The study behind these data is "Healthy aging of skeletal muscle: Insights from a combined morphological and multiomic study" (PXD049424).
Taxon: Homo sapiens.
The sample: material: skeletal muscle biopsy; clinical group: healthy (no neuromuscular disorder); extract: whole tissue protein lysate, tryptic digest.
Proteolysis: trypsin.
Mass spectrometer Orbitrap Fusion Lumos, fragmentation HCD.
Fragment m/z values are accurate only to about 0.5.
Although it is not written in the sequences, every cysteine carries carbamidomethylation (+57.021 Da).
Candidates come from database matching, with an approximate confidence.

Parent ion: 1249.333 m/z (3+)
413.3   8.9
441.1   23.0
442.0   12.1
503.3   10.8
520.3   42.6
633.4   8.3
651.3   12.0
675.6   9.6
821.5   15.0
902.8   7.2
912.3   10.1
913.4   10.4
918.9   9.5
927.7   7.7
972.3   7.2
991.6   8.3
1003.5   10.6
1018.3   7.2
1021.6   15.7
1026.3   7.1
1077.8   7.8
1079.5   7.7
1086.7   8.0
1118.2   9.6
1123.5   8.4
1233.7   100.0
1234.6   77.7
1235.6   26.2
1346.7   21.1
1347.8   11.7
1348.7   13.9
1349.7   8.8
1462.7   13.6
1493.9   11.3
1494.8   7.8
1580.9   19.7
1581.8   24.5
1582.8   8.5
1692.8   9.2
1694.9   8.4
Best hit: RGGAVPIGIGIGNADITEMQTISFIPDFAVAIPTFR selected as M+1
Conf.: 0.85
Not ruled out: -
PTMs: none; Chemical formula: C170H270N44O49S; Cleavages seen: 13 of 35; Source protein: Collagen alpha-3(VI) chain (COL6A3, P12111); Taxon: Homo sapiens; Precursor neutral mass: 3744.977 Da (M+1 peak); Residues whose order the peaks leave open: R1-V5, P6-I7, G8-I9, G10-I11, G12-D15, I16-M19, Q20-T21, I25-D27, F28-A31, P33-R36
Peak annotations:
m/z 1233.7: y11 or b14
m/z 520.3: y4
m/z 441.1: b5
m/z 1346.7: y12
m/z 1580.9: y14
m/z 1021.6: y9
m/z 821.5: b9
m/z 1348.7: b15
m/z 1462.7: y27^2 or b29-H2O^2
m/z 651.3: b7
m/z 1347.8: y12 13C
m/z 1493.9: y13
m/z 503.3: y4-NH3
m/z 912.3: b19^2
m/z 413.3: a5
m/z 1349.7: b15 13C
m/z 991.6: b11
m/z 633.4: y5
m/z 1494.8: y13 13C
m/z 902.8: b19-H2O^2
m/z 1026.3: b21^2